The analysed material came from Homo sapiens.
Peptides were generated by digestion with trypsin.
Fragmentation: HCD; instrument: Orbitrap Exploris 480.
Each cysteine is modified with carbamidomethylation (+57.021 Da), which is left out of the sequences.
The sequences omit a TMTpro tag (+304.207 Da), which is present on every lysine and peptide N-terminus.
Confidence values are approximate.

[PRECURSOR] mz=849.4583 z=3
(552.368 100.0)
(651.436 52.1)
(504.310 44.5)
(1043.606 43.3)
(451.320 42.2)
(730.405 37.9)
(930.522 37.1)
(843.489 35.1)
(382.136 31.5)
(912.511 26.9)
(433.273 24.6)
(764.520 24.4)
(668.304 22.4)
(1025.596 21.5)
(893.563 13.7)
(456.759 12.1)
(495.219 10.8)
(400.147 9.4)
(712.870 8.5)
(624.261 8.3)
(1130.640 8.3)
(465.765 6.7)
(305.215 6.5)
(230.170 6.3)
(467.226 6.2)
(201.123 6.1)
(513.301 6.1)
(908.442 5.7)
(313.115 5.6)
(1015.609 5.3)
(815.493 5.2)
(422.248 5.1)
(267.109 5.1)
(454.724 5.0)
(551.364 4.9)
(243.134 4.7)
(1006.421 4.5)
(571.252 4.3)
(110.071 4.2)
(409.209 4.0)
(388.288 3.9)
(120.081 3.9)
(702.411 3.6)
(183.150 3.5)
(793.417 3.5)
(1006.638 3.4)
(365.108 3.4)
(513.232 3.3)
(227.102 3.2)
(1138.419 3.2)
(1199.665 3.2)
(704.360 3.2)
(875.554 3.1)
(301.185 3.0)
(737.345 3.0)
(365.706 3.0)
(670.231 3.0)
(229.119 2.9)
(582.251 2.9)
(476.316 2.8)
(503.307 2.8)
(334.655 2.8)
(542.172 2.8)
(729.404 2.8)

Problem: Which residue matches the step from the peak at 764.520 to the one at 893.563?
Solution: Spacing 129.043 -> glutamate (E), residue mass 129.043.

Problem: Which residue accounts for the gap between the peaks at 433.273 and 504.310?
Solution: Delta = 71.037; match: alanine (A) (residue mass 71.037).

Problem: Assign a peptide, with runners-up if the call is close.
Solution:
#1 QAPELSLSS[+79.9663]QDLELVTK | 95%

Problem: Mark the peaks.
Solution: internal LS at 201.123, internal PE at 227.102, internal DL at 229.119, internal EL at 243.134, whole tag at 305.215, b(1) at 433.273, y(1) at 451.320, a(2) at 476.316, b(2) at 504.310, y(2) at 552.368, y(3) at 651.436, a(4) at 702.411, b(4) at 730.405, y(4) at 764.520, a(5) at 815.493, b(5) at 843.489, y(5)-H2O at 875.554, y(5) at 893.563, b(6)-H2O at 912.511, b(6) at 930.522, y(6) at 1006.638, a(7) at 1015.609, b(7)-H2O at 1025.596, b(7) at 1043.606, b(8) at 1130.640, b(9)-H3PO4 at 1199.665